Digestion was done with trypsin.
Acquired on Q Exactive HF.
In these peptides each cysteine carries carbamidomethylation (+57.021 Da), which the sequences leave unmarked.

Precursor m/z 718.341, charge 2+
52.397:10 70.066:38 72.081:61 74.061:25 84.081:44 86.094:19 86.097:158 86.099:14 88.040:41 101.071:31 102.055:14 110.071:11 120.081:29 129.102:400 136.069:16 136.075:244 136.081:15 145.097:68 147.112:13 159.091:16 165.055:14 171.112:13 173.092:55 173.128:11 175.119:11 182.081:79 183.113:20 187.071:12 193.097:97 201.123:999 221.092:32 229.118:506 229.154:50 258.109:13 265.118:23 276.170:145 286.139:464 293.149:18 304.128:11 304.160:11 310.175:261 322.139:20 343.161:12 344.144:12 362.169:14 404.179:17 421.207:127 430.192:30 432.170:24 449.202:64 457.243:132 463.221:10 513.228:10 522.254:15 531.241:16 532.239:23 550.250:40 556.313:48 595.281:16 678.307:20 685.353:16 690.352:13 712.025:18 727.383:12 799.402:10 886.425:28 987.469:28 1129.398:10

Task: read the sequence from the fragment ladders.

Precursor neutral mass is 1434.667 Da (m/z 718.341, charge state 2+).

y ions: C-terminus first, starting mass water plus a proton (19.018):
y1 182.081: +163.063 = Y
y2 310.175: +128.094 = K
y3 457.243: +147.068 = F
y4 556.313: +99.070 = V
y5 685.353: +129.040 = E
y6 799.402: +114.049 = N
y7 886.425: +87.023 = S
y8 987.469: +101.044 = T
Difference between MH+ and the last y ion: 448.21 = a stretch that the mass alone does not identify

b ions, from the N-terminus, starting at a proton (1.007):
b2 229.118: +228.111 = a mass that would fit D + L/I, or E + V, or M + P
b3 286.139: +57.021 = G
b4 449.202: +163.063 = Y
b5 550.250: +101.048 = T

What the steps support is <228.111>GYTSNEVFKY; they leave the rest open.

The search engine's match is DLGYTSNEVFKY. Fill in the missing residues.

DL weighs 228.111, for the gap of 228.111.
Peptide mass: 1434.667 Da (calculated).

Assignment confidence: 0.99
Assignments: 201.12 (a2), 229.12 (b2), 286.14 (b3), 310.18 (y2), 136.08 (Y immonium), 86.10 (L/I immonium), 276.17 (internal-FK), 457.24 (y3), 421.21 (a4), 193.10 (internal-GY-CO), 182.08 (y1), 449.20 (b4), 72.08 (V immonium), 556.31 (y4), 84.08 (K-NH3 immonium), 88.04 (a1), 550.25 (b5), 221.09 (internal-GY), 430.19 (internal-SNEV), 120.08 (F immonium), 987.47 (y8), 886.43 (y7), 74.06 (T immonium), 432.17 (internal-TSNE), 265.12 (internal-YT), 532.24 (b5-H2O), 322.14 (internal-GYT), 293.15 (y2-NH3), 685.35 (y5), 595.28 (y10-H2O²⁺), 522.25 (a5), 102.06 (E immonium), 171.11 (internal-LG), 343.16 (internal-NEV), 304.13 (internal-GYT-H2O), 799.40 (y6)